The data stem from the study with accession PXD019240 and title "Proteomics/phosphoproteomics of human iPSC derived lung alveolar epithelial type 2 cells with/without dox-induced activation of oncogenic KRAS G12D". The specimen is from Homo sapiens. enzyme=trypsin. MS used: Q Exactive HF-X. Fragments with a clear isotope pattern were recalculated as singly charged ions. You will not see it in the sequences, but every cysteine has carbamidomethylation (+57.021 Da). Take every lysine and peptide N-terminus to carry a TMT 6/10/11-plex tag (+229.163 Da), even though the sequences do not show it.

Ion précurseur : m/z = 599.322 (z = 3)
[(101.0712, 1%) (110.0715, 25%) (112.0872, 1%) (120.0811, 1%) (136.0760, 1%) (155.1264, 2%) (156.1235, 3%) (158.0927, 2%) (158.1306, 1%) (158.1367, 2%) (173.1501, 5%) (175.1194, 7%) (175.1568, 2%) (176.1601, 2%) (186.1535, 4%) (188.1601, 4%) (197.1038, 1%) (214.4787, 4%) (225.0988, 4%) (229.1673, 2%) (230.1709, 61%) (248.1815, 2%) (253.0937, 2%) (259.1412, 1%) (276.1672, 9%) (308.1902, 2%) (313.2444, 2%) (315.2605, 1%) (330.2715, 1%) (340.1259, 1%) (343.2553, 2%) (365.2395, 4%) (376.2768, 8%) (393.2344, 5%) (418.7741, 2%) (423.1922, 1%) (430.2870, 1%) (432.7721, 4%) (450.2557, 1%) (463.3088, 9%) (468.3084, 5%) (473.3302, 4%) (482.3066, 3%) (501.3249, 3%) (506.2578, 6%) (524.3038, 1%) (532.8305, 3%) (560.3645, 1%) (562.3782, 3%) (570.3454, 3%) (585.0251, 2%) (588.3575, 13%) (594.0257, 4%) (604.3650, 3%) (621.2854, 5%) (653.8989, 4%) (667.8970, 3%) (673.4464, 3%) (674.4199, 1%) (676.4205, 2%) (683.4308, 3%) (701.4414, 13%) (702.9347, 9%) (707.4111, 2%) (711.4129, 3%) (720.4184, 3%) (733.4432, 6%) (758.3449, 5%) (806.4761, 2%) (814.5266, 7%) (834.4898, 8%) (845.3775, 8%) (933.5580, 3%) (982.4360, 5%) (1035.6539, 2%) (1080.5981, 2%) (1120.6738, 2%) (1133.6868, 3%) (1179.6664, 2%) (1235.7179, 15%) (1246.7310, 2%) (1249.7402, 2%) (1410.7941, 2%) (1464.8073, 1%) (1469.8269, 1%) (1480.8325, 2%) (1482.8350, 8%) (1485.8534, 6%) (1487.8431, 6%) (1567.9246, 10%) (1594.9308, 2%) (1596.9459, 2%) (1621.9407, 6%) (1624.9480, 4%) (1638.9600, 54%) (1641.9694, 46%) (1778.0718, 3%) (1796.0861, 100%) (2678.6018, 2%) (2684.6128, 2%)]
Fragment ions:
110.0715: imm H
112.0872: imm R-NH3
158.0927: y1-NH3
175.1194: y1
230.1709: cleaved tag
259.1412: y2-NH3
276.1672: y2
315.2605: a1
340.1259: int(SHD)
343.2553: b1
423.1922: y7 2+
430.2870: b2
473.3302: a3
501.3249: b3
506.2578: y4
560.3645: a4
570.3454: b4-H2O
588.3575: b4
621.2854: y5
673.4464: a5
683.4308: b5-H2O
701.4414: b5
758.3449: y6
814.5266: b6
845.3775: y7
982.4360: y8
Peptide call: LSASLLHSHDTETR - confident
Modified residues: only the fixed ones
Theoretical neutral mass: 1794.9427 Da
Explained intensity: 31%
Backbone bonds with an ion: 12 of 13
Taxon: Homo sapiens
Neutral mass: 1794.944 Da